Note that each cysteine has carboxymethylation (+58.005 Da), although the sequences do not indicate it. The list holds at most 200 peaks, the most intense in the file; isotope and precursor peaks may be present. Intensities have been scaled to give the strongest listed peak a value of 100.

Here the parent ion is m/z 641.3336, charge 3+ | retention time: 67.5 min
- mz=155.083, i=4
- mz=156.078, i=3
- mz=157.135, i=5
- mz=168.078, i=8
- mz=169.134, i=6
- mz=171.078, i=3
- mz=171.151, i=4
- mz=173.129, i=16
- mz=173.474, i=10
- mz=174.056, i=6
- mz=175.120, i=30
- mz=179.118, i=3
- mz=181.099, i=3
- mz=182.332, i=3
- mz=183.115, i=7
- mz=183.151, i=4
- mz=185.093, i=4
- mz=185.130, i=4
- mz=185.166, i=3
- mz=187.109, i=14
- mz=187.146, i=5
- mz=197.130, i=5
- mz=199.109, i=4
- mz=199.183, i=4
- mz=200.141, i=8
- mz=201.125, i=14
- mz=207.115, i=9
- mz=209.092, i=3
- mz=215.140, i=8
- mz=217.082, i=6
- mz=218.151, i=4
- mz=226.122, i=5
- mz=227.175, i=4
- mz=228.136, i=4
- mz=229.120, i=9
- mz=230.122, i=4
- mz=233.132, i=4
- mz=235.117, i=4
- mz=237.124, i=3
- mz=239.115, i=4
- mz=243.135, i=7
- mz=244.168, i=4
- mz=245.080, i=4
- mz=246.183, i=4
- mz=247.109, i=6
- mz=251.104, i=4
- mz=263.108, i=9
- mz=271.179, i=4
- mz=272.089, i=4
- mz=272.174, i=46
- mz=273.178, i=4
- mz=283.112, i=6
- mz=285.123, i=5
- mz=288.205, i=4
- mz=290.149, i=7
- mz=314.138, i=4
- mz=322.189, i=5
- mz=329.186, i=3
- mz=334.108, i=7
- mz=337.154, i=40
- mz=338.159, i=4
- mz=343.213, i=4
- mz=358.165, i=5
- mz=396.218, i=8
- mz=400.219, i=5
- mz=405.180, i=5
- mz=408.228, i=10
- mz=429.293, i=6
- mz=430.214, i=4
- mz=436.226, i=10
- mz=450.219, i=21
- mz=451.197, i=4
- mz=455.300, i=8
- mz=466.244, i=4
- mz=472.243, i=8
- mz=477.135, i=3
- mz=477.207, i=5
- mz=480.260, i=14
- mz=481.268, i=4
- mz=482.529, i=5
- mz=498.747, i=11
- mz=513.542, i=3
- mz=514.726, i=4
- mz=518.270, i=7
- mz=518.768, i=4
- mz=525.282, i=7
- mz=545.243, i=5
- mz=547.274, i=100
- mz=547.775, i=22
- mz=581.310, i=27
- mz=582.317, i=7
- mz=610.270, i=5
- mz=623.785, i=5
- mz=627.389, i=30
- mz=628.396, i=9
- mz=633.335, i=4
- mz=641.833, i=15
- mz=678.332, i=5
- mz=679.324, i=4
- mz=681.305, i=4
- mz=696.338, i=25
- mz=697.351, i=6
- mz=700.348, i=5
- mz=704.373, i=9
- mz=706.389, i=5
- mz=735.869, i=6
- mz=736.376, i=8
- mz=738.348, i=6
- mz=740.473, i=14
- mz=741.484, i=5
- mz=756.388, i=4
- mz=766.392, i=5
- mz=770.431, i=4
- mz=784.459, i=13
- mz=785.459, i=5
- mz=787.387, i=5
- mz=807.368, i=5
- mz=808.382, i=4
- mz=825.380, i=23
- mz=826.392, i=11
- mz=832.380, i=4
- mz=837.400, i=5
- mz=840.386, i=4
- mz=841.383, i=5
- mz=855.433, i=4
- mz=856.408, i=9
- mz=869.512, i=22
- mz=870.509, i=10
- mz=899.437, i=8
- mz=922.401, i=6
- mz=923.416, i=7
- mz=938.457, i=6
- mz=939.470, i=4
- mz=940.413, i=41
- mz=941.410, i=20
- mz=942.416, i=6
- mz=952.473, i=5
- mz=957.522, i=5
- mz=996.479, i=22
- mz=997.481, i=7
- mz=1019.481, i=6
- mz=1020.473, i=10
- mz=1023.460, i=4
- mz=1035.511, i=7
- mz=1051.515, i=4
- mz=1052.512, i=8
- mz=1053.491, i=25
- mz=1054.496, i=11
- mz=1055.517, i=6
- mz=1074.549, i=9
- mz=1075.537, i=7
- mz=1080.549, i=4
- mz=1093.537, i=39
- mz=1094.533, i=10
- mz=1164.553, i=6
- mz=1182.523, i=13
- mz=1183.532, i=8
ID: KVAGVTAIELDEDTGTFR (0.99)
Molecular formula: C83H136N22O30 | Calculated mass: 1920.9793 Da | Cleavages seen: 11 of 17 | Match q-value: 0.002
Peaks accounted for: {"175.120": "y1 +R", "322.189": "y2 +F", "480.260": "y4 +GT", "581.310": "y5 +T", "696.338": "y6 +D", "825.380": "y7 +E", "940.413": "y8 +D", "1053.491": "y9 +L", "1182.523": "y10 +E", "455.300": "b5", "627.389": "b7 +TA", "740.473": "b8 +I", "869.512": "b9 +E", "678.332": "y6-18", "807.368": "y7-18", "922.401": "y8-18", "228.136": "int. VAG", "329.186": "int. AGVT", "358.165": "int. ELD", "481.268": "y4 M+1", "582.317": "y5 M+1", "628.396": "b7 M+1", "870.509": "b9 M+1", "941.410": "y8 M+1", "942.416": "y8 M+2", "1054.496": "y9 M+1", "1183.532": "y10 M+1"}

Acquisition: organism=Sus scrofa. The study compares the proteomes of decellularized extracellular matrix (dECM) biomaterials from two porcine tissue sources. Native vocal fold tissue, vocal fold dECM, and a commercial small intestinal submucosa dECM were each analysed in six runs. Sample conditions: material: small intestinal submucosa; treatment: decellularized (commercial). The proteins underwent trypsin digestion. Spectra were acquired on Orbitrap Fusion.